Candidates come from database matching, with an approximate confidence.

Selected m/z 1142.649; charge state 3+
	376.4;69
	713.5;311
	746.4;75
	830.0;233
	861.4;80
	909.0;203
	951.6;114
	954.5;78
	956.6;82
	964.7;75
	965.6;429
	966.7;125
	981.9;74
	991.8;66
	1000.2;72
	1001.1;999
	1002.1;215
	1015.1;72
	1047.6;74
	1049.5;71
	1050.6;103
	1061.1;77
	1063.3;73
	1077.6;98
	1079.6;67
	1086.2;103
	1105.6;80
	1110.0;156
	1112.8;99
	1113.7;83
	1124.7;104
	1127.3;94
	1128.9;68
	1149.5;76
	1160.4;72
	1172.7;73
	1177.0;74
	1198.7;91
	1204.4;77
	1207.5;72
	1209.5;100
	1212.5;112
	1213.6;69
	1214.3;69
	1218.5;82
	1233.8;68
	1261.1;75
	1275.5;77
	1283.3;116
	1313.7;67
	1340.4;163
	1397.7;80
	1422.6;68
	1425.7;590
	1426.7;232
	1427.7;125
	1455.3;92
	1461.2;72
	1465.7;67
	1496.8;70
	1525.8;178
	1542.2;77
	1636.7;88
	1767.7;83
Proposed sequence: (tmt)-INELTGIK(tmt)ESDTGLAPPALWDLAADK(tmt) (very high)
Modified residues: a TMT 6/10/11-plex tag on the N-terminus, a TMT 6/10/11-plex tag on K8 and a TMT 6/10/11-plex tag on K26
Backbone bonds with an ion: 12 of 25
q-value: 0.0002
Species: Mus musculus
Precursor neutral mass: 3424.925 Da
Stretches of unproven order: N2-T5, G6-D11, T12-G13, P17-L19, A23-D25
Peaks accounted for: 376.4 (y(1) +K(tmt)), 746.4 (y(5)), 861.4 (y(6) +D), 1047.6 (y(7) +W), 1425.7 (y(11)), 713.5 (y(11)^2+), 1496.8 (y(12) +A), 1313.7 (y(21)^2+), 1542.2 (y(25)^2+), 830.0 (b(11)^2+), 909.0 (b(13)^2+ +TG), 965.6 (b(14)^2+ +L), 1001.1 (b(15)^2+ +A), 1049.5 (b(16)^2+ +P), 1283.3 (b(20)^2+), 1397.7 (b(22)^2+ +DL), 956.6 (b(14)-18^2+), 1124.7 (b(18)-18^2+), 1525.8 (b(25)^2+ or b(10)-18), 1426.7 (y(11) 13C)

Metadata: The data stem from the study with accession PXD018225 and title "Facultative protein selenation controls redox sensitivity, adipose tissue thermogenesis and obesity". organism=Mus musculus. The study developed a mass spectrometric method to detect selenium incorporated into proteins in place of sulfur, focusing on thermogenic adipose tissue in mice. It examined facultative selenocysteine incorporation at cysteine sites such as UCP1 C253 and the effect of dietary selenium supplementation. The protein sample was treated with trypsin for digestion. Spectra from LTQ Orbitrap Velos, fragmentation method CID. Fragment masses are of low resolution, good to about 0.5 m/z.